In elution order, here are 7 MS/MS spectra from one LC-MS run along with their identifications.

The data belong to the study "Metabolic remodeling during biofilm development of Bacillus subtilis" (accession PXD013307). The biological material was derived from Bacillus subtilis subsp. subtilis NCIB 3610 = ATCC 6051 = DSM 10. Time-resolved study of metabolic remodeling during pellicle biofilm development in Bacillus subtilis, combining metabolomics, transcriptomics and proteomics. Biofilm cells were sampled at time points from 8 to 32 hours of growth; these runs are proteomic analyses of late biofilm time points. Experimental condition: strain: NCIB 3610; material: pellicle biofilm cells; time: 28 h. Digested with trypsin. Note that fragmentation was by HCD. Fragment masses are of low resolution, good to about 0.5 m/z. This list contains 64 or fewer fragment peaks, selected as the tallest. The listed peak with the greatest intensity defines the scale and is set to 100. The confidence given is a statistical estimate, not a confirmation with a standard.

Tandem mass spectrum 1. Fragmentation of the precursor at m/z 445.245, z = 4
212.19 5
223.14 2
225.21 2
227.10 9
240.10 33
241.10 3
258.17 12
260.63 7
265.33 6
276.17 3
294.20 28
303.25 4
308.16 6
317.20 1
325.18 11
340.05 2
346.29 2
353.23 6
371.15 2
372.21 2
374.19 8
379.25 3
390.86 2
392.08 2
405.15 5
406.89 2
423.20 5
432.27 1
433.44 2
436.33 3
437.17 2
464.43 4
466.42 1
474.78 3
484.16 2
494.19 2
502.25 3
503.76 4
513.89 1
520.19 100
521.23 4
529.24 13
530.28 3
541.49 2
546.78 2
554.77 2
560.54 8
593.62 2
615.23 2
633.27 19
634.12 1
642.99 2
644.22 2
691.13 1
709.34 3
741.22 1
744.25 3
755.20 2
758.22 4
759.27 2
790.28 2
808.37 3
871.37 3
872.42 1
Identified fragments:
303.25,y2
494.19,b5
520.19,y9-H2O²⁺
529.24,y4 or y9²⁺
560.54,y15³⁺
642.99,y11²⁺
644.22,y5
758.22,y6
759.27,y6 isotope
808.37,b8
871.37,y7
872.42,y7 isotope
First choice: VGLSHVQSVLNDPEKR
How sure: almost certain, 99%
Alternatives: none close

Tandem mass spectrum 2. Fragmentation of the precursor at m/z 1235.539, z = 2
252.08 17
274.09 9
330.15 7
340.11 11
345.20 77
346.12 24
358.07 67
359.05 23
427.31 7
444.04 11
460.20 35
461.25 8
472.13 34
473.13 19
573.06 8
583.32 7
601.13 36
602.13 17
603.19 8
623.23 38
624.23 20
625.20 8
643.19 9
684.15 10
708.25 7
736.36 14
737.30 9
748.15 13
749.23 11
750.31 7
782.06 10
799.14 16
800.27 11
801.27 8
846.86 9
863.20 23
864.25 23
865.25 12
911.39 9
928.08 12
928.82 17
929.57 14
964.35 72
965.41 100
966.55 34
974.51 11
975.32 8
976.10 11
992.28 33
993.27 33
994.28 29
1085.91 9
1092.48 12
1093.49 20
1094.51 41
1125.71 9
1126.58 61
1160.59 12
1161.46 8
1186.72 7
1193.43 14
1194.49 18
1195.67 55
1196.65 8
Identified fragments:
274.09,y2
330.15,a3
340.11,b3-H2O
345.20,y3
358.07,b3
359.05,b3 isotope
444.04,a4
460.20,y4
461.25,y4 isotope
472.13,b4
573.06,a5
583.32,b5-H2O
601.13,b5
602.13,b5 isotope
623.23,y5
624.23,y5 isotope
736.36,y6
748.15,b6
863.20,b7
964.35,y8
992.28,b8
1092.48,y9
1125.71,y19²⁺
1193.43,y10
First choice: YGHNEM[Oxidation]DEPSTTQPMLYDAVR
How sure: almost certain, 99%
Alternatives: none close

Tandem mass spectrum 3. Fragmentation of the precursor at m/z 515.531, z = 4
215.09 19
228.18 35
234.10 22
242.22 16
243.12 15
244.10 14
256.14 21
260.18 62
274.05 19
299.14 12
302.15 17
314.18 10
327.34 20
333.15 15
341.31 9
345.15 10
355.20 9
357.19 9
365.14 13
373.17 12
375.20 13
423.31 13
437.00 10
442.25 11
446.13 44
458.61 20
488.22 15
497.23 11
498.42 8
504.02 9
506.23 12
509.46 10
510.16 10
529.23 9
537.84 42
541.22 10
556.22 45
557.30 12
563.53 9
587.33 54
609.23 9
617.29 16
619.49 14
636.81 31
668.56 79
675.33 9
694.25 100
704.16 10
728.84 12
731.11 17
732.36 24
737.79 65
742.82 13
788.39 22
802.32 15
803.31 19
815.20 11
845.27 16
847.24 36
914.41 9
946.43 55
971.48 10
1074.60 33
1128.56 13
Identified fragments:
215.09,a2
234.10,y2
314.18,y5²⁺
327.34,b6²⁺
365.14,y3
446.13,y11³⁺
556.22,b5
557.30,b5 isotope
563.53,y9²⁺
668.56,y11²⁺
704.16,y12²⁺
788.39,y14²⁺
First choice: NKLEAPAPIDRNIYVMSK
How sure: almost certain, 99%
Alternatives: none close

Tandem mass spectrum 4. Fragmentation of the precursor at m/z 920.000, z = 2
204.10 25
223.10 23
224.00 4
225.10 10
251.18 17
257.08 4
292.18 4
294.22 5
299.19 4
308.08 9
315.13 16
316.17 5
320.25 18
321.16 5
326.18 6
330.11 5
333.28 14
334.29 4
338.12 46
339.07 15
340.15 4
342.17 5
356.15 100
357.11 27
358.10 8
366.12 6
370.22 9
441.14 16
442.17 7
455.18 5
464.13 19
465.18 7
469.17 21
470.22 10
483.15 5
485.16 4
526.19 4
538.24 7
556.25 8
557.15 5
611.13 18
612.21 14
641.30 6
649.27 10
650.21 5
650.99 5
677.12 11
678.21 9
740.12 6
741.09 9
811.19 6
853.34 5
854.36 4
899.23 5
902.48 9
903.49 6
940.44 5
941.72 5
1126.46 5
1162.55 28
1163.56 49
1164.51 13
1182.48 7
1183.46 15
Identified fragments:
299.19,b4
342.17,a5
370.22,b5
455.18,a6
469.17,b10²⁺
483.15,b6
649.27,a8
677.12,b8
902.48,y10
903.49,y10 isotope
1162.55,y12
First choice: GGALALGHPYGASGAALVTR
How sure: highly likely, 90%
Alternatives: none close

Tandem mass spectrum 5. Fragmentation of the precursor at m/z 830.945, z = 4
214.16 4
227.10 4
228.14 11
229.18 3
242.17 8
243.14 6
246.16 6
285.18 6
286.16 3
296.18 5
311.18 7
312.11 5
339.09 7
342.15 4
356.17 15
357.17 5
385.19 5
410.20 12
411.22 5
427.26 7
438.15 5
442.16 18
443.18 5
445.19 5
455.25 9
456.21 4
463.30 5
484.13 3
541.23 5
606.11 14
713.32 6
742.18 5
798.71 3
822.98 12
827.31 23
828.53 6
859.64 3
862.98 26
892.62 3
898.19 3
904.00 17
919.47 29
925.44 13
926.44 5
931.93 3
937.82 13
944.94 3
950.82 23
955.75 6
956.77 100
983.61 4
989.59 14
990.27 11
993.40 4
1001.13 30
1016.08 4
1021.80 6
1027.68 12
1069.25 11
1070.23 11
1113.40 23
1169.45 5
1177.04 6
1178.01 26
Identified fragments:
214.16,a3
228.14,b5²⁺
242.17,b3
285.18,y2-H2O
339.09,b4-NH3
356.17,b4
438.15,b5-NH3
445.19,y4
455.25,b5
606.11,y11²⁺
822.98,y23³⁺
827.31,y16²⁺ or a9
862.98,y17²⁺
919.47,y18²⁺
955.75,y9
989.59,b20-H2O²⁺ or y28³⁺
1069.25,y20²⁺
1177.04,y22²⁺
First choice: AGLNVGTNQLESHYLAGGNVDRVVNALIAAQR
How sure: almost certain, 99%
Alternatives: none close

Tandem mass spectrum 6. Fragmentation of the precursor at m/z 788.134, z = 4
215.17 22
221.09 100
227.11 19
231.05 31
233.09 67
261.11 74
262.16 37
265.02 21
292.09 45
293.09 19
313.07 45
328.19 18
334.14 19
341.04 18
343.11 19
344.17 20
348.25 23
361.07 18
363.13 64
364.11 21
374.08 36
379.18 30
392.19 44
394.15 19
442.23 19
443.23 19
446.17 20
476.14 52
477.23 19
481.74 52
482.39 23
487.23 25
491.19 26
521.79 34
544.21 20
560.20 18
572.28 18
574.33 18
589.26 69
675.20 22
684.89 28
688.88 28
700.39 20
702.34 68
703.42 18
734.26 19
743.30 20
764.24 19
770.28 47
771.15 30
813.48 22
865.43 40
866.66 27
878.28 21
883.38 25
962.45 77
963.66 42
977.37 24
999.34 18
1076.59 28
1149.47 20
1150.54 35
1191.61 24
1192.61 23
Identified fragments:
221.09,b2
292.09,b3
361.07,b4-H2O
363.13,y3
364.11,y3 isotope
379.18,b4
476.14,b5 or y4
481.74,y8²⁺
572.28,y5-NH3
589.26,y5
702.34,y6
703.42,y6 isotope
770.28,b7
771.15,b7 isotope
865.43,y7
962.45,y8
977.37,y26³⁺
1076.59,y9
1191.61,y10
1192.61,y10 isotope
First choice: GYASPYMVTDSDKMEAVLDNPYILITDK
How sure: almost certain, 99%
Alternatives: none close

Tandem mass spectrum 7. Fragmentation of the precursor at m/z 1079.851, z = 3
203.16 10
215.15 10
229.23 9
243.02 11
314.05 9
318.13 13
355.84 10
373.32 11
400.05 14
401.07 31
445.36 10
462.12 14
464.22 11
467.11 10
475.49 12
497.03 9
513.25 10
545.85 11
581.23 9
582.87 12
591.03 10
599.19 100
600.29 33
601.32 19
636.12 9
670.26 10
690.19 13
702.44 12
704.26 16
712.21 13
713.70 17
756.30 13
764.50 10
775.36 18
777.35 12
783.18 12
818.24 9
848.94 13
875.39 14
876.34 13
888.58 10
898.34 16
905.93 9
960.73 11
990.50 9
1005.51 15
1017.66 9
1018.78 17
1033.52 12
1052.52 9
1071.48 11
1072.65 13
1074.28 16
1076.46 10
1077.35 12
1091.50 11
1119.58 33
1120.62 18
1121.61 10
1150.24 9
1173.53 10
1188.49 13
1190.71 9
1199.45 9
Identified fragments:
314.05,b3
401.07,y3
581.23,y5-H2O
599.19,y5
600.29,y5 isotope
712.21,y6
875.39,y7
1119.58,y9
1120.62,y9 isotope
First choice: ALEGDAEWEAKIFELMDAVDEYIPTPER
How sure: highly likely, 90%
Alternatives: none close